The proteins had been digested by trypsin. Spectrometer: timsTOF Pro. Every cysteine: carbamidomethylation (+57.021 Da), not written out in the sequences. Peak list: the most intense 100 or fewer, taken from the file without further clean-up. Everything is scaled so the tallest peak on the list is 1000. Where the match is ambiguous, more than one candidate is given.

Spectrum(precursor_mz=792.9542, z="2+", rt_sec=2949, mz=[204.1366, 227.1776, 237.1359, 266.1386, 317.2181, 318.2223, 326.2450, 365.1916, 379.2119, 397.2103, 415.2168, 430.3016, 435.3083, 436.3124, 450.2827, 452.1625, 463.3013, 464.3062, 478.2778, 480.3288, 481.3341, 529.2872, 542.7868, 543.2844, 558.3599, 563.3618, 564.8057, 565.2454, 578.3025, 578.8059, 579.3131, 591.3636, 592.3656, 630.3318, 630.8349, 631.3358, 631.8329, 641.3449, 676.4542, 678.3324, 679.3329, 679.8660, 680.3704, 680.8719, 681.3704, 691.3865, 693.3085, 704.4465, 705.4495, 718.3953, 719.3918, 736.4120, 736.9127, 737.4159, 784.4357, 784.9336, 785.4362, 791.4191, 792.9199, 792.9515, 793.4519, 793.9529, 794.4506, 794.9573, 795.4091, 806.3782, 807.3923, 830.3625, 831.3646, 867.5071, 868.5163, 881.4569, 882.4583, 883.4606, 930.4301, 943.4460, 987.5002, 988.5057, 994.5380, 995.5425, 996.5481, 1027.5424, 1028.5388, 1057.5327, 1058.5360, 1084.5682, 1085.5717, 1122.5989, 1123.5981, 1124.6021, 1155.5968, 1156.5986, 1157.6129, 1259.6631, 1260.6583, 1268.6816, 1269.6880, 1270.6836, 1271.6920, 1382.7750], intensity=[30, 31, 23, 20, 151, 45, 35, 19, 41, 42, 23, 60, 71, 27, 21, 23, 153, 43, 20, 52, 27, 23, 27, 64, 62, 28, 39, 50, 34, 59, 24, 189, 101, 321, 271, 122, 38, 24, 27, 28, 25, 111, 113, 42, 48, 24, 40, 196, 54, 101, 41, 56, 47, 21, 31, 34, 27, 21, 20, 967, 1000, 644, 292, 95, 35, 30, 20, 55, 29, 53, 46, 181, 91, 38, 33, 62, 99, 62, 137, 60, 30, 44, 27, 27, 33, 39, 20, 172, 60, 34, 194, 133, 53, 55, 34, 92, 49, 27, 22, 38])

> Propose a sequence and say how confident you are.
{"ILVHQIYCGAIIGK": "near certain, 99%"}

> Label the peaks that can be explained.
precursor^2 iso1 = 793.4519; precursor^2 = 792.9515; precursor^2 iso2 = 793.9529; y11^2 = 630.3318; precursor^2 iso3 = 794.4506; y11^2 iso1 = 630.8349; b6 = 704.4465; b10 = 1155.5968; b5 = 591.3636; y8 = 881.4569; y10 = 1122.5989; b4 = 463.3013; y3 = 317.2181; y9 = 994.5380; b10 iso1 = 1156.5986; y11^2 iso2 = 631.3358; y12^2 iso1 = 680.3704; y12^2 = 679.8660; b5 iso1 = 592.3656; y7 = 718.3953; b11 = 1268.6816; y8 iso1 = 882.4583; a4 = 435.3083; y6 = 558.3599; y10 iso1 = 1123.5981; y9 iso1 = 995.5425; y4 = 430.3016; y13^2 = 736.4120; y11 = 1259.6631; b6 iso1 = 705.4495; b7 = 867.5071; QIYC internal = 565.2454; b11 iso1 = 1269.6880; y12^2 iso3 = 681.3704; y13^2 iso1 = 736.9127; b7 iso1 = 868.5163; y3 iso1 = 318.2223; b8 = 1027.5424; b4 iso1 = 464.3062; y12^2 iso2 = 680.8719; HQI internal = 379.2119; b9 = 1084.5682; y11^2 iso3 = 631.8329; y8 iso2 = 883.4606; b3 = 326.2450; y11 iso1 = 1260.6583; precursor-NH3^2 iso1 = 784.9336; y10 iso2 = 1124.6021; b10^2 = 578.3025; precursor-NH3^2 = 784.4357; b2 = 227.1776; y2 = 204.1366; y9 iso2 = 996.5481; b9^2 = 542.7868; b8 iso1 = 1028.5388; a4 iso1 = 436.3124; a6 = 676.4542; precursor-NH3^2 iso2 = 785.4362; b11 iso2 = 1270.6836; b12^2 = 691.3865; VH internal = 237.1359; YCGA internal = 452.1625; b11 iso3 = 1271.6920; y13^2 iso2 = 737.4159; LVHQ internal = 478.2778; b9 iso1 = 1085.5717; VHQ internal = 365.1916

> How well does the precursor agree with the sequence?
Calculated m/z 792.9502 implies an error of +5.1 ppm.

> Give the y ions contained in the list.
y2, y3, y4, y6, y7, y8, y9, y10, y11, y12 and y13.

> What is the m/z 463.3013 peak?
Peak at m/z 463.3013, assigned b4: the first 4 residues (ILVH), charge 1+.

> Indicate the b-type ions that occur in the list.
b2, b3, b4, b5, b6, b7, b8, b9, b10, b11 and b12.